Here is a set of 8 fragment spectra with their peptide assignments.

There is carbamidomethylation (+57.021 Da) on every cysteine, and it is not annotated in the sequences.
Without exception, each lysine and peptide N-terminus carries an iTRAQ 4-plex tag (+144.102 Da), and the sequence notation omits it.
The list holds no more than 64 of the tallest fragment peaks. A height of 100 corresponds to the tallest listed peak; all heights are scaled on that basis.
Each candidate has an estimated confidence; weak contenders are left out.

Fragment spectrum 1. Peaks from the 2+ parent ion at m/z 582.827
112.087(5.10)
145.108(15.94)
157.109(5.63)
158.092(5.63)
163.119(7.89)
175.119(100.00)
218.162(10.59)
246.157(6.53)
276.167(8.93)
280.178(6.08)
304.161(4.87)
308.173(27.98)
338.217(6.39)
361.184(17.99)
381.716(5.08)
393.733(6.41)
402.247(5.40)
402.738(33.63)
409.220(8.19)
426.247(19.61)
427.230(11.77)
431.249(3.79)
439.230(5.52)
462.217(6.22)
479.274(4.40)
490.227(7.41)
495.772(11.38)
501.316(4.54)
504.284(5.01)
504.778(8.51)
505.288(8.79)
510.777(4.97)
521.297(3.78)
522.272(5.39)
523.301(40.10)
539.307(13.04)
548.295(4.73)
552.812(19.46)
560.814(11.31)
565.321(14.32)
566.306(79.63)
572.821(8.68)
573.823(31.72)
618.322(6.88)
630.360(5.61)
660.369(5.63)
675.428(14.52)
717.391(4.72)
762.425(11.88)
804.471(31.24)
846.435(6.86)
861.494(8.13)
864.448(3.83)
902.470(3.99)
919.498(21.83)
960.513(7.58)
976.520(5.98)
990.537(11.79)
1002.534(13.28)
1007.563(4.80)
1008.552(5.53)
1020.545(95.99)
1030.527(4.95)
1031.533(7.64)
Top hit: TDEKVER
Probability: 99%
Peak labels: 175.119 y1, 304.161 y2, 675.428 y4, 338.217 y4++, 804.471 y5, 402.738 y5++, 919.498 y6, 246.157 b1, 361.184 b2, 490.227 b3, 762.425 b4, 381.716 b4++, 861.494 b5, 431.249 b5++, 990.537 b6, 495.772 b6++, 157.109 y1-H2O, 158.092 y1-NH3, 393.733 y5-H2O++, 902.470 y6-NH3, 218.162 a1, 573.823 p-H2O++, 501.316 internal EKV, 630.360 internal EKVE, 112.087 Imm-R-NH3, 145.108 tag ion

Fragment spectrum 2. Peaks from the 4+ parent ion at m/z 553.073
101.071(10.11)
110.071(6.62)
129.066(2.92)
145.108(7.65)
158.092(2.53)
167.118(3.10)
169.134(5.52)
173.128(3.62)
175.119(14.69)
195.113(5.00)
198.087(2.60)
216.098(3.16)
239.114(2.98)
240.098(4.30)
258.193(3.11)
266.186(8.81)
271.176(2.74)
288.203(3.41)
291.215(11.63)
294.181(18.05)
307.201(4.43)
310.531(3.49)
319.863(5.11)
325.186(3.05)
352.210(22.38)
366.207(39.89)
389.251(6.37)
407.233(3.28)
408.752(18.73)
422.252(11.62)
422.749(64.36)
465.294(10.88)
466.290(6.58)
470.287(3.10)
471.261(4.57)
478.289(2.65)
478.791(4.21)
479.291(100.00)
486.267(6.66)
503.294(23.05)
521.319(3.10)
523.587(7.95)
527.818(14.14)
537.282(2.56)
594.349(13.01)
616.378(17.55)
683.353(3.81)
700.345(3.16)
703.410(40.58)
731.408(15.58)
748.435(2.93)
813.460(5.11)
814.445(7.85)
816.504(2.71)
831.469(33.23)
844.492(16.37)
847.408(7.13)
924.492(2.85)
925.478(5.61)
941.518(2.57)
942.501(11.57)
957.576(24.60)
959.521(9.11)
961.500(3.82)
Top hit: AIHQHLLPPVQQSLNTLR
Probability: 99%
Peak labels: 175.119 y1, 288.203 y2, 389.251 y3, 503.294 y4, 616.378 y5, 703.410 y6, 352.210 y6++, 831.469 y7, 959.521 y8, 466.290 b3, 594.349 b4, 731.408 b5, 366.207 b5++, 844.492 b6, 422.749 b6++, 957.576 b7, 479.291 b7++, 319.863 b7+++, 527.818 b8++, 158.092 y1-NH3, 271.176 y2-NH3, 486.267 y4-NH3, 813.460 y7-H2O, 814.445 y7-NH3, 407.233 y7-H2O++, 941.518 y8-H2O, 942.501 y8-NH3, 471.261 y8-H2O++, 470.287 b7-H2O++, 167.118 internal PP-CO, 195.113 internal PP, 198.087 internal QS-H2O, 216.098 internal QS, 294.181 internal PPV, 325.186 internal PVQ, 101.071 Imm-Q, 110.071 Imm-H, 145.108 tag ion

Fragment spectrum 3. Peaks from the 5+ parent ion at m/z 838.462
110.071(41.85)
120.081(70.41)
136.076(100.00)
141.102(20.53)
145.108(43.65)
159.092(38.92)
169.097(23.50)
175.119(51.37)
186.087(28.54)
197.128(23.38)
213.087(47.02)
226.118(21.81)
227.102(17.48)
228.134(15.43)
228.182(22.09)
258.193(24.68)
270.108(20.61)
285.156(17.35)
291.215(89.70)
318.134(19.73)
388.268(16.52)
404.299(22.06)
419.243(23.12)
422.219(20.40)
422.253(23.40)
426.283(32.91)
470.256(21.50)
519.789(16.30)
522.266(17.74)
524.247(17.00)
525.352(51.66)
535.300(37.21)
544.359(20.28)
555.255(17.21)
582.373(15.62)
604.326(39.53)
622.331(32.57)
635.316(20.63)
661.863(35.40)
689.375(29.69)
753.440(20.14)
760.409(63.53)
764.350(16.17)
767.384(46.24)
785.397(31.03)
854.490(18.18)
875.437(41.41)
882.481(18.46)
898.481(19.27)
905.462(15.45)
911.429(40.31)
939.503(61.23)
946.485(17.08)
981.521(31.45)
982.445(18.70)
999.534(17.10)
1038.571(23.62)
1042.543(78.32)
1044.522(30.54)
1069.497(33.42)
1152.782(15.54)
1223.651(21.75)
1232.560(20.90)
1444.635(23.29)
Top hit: LPAVGGNEGVGQVIAVGSSVSALKPGDWVIPANAGLGTWR
Probability: 90%
Peak labels: 175.119 y1, 689.375 y6, 760.409 y7, 1042.543 y10, 258.193 b1, 426.283 b3, 525.352 b4, 582.373 b5, 753.440 b7, 882.481 b8, 939.503 b9, 1038.571 b10, 1223.651 b12, 854.490 a8, 228.134 internal AVG, 270.108 internal PGD, 285.156 internal VGQ, 544.359 internal SALK, 555.255 internal PGDWV, 159.092 Imm-W, 145.108 tag ion

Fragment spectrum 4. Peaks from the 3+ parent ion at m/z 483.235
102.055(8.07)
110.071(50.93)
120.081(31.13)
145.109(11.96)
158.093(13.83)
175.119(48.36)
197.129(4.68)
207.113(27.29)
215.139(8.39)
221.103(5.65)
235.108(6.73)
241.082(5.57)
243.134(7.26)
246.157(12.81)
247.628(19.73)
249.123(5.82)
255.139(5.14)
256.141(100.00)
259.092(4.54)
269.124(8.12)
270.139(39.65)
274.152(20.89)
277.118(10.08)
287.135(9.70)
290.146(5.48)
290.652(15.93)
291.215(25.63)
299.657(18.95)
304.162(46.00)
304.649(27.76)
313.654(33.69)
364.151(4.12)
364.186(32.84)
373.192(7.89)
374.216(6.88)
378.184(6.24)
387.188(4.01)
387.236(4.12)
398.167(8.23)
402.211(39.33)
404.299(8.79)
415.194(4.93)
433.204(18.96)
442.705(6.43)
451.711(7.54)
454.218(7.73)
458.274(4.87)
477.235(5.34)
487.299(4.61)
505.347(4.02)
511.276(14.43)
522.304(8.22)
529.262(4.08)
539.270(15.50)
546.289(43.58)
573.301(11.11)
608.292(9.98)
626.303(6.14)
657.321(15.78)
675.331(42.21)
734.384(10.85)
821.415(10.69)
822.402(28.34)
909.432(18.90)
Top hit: EQHSFELEER
Probability: 99%
Peak labels: 175.119 y1, 304.162 y2, 433.204 y3, 546.289 y4, 675.331 y5, 822.402 y6, 909.432 y7, 274.152 b1, 402.211 b2, 539.270 b3, 270.139 b3++, 626.303 b4, 313.654 b4++, 387.188 b5++, 451.711 b6++, 158.093 y1-NH3, 287.135 y2-NH3, 415.194 y3-H2O, 529.262 y4-NH3, 657.321 y5-H2O, 608.292 b4-H2O, 304.649 b4-H2O++, 378.184 b5-H2O++, 442.705 b6-H2O++, 246.157 a1, 374.216 a2, 511.276 a3, 477.235 p-H2O+++, 207.113 internal SF-CO, 215.139 internal EL-CO, 235.108 internal SF, 241.082 internal EE-H2O, 243.134 internal EL, 249.123 internal FE-CO, 259.092 internal EE, 277.118 internal FE, 364.151 internal SFE, 102.055 Imm-E, 110.071 Imm-H, 120.081 Imm-F, 145.109 tag ion

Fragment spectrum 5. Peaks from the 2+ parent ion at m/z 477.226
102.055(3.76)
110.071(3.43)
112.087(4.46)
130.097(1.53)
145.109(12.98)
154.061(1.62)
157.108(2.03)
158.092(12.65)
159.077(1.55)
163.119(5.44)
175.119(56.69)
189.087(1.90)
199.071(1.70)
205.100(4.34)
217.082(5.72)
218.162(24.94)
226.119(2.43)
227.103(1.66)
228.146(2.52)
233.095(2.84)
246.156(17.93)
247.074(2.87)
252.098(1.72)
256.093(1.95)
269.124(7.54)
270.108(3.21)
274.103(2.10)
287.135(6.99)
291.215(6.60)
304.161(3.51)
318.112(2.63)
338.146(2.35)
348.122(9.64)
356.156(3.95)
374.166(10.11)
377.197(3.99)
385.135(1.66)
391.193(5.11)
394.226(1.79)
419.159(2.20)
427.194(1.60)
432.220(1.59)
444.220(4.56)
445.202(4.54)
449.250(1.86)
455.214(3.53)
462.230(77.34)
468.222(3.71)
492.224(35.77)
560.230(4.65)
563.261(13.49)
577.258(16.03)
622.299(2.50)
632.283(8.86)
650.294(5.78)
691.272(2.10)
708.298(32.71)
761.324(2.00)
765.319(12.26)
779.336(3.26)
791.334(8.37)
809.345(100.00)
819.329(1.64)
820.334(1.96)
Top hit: TMDASER
Probability: 99%
Peak labels: 175.119 y1, 304.161 y2, 391.193 y3, 462.230 y4, 577.258 y5, 708.298 y6, 246.156 b1, 377.197 b2, 492.224 b3, 563.261 b4, 650.294 b5, 779.336 b6, 157.108 y1-H2O, 158.092 y1-NH3, 287.135 y2-NH3, 374.166 y3-NH3, 444.220 y4-H2O, 445.202 y4-NH3, 560.230 y5-NH3, 691.272 y6-NH3, 632.283 b5-H2O, 761.324 b6-H2O, 218.162 a1, 622.299 a5, 468.222 p-H2O++, 159.077 internal AS, 189.087 internal SE-CO, 199.071 internal SE-H2O, 217.082 internal SE, 247.074 internal MD, 256.093 internal DAS-H2O, 274.103 internal DAS, 318.112 internal MDA, 102.055 Imm-E, 112.087 Imm-R-NH3, 145.109 tag ion

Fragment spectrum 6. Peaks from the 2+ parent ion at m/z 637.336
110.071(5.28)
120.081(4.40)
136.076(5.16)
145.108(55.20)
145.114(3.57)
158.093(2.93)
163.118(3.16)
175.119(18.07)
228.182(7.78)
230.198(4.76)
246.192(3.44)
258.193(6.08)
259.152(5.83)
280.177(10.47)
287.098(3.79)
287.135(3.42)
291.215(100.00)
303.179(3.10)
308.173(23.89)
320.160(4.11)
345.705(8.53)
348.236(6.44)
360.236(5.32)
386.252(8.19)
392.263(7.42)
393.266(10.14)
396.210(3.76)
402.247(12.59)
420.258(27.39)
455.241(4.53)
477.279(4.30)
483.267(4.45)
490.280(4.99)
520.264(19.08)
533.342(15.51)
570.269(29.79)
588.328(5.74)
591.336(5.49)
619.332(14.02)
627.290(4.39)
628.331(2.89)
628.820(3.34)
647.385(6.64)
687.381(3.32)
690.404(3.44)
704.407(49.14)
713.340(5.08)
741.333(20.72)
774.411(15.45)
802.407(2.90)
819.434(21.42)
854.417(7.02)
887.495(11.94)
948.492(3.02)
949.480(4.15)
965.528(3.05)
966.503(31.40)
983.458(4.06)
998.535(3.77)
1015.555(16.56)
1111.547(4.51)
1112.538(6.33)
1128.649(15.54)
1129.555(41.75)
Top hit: YFDGNLEK
Probability: 99%
Peak labels: 291.215 y1, 420.258 y2, 533.342 y3, 647.385 y4, 704.407 y5, 819.434 y6, 966.503 y7, 308.173 b1, 455.241 b2, 570.269 b3, 627.290 b4, 741.333 b5, 854.417 b6, 983.458 b7, 402.247 y2-H2O, 687.381 y5-NH3, 802.407 y6-NH3, 948.492 y7-H2O, 949.480 y7-NH3, 280.177 a1, 713.340 a5, 628.331 p-H2O++, 628.820 p-NH3++, 287.098 internal DGN, 120.081 Imm-F, 136.076 Imm-Y, 145.108 tag ion

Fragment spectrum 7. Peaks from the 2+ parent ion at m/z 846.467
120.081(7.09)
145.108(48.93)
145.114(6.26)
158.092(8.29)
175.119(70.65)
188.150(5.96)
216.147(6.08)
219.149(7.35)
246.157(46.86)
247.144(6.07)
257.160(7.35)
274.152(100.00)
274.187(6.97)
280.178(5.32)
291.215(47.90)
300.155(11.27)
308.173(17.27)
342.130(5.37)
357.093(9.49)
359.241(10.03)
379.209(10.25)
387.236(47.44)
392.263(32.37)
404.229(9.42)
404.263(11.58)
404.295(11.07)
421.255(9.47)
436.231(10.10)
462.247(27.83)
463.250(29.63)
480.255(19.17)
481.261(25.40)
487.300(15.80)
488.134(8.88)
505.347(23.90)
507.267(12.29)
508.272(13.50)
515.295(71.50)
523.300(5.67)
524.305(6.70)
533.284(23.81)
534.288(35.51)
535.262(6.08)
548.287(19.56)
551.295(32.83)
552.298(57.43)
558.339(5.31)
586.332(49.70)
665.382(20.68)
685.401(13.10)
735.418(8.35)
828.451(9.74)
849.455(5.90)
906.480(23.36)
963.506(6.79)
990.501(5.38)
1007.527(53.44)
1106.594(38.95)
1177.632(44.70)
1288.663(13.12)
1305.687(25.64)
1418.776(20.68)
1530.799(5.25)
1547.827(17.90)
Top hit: EIQAVTGNSQVFVR
Probability: 99%
Peak labels: 175.119 y1, 274.187 y2, 421.255 y3, 735.418 y6, 849.455 y7, 906.480 y8, 1007.527 y9, 1106.594 y10, 1177.632 y11, 1305.687 y12, 1418.776 y13, 274.152 b1, 387.236 b2, 515.295 b3, 586.332 b4, 685.401 b5, 158.092 y1-NH3, 257.160 y2-NH3, 404.229 y3-NH3, 990.501 y9-NH3, 1288.663 y12-NH3, 246.157 a1, 359.241 a2, 487.300 a3, 558.339 a4, 219.149 internal VF-CO, 247.144 internal VF, 120.081 Imm-F, 145.108 tag ion

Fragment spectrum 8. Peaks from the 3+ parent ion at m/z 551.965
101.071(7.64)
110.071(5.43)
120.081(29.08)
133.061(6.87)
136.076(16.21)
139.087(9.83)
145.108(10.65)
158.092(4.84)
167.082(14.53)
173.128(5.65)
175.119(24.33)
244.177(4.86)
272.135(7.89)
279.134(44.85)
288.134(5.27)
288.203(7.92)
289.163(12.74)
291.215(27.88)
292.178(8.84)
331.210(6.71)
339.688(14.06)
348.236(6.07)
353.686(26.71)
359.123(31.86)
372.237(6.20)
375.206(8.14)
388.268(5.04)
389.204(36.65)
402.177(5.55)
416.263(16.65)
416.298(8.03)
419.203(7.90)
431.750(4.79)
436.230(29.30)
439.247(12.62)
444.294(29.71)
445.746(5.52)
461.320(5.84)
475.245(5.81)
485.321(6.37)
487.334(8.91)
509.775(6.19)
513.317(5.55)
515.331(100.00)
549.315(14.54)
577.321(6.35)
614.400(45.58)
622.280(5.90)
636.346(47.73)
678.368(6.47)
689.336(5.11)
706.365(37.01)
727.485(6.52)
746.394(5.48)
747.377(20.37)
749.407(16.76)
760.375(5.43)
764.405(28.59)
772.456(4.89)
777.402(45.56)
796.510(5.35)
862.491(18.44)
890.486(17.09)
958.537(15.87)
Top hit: RFEEALQSIFNR
Probability: 99%
Peak labels: 175.119 y1, 289.163 y2, 436.230 y3, 549.315 y4, 636.346 y5, 764.405 y6, 439.247 y7++, 577.321 b3, 706.365 b4, 353.686 b4++, 777.402 b5, 389.204 b5++, 890.486 b6, 445.746 b6++, 509.775 b7++, 158.092 y1-NH3, 272.135 y2-NH3, 419.203 y3-NH3, 746.394 y6-H2O, 747.377 y6-NH3, 689.336 b4-NH3, 760.375 b5-NH3, 678.368 a4, 749.407 a5, 862.491 a6, 101.071 Imm-Q, 120.081 Imm-F, 145.108 tag ion

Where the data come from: Taxonomy: Mus musculus. Sample details: material: sperm; itraq mix: Cmtm4 knockout and wild type. The peptides come from proteins digested with trypsin. Data acquired on Q Exactive.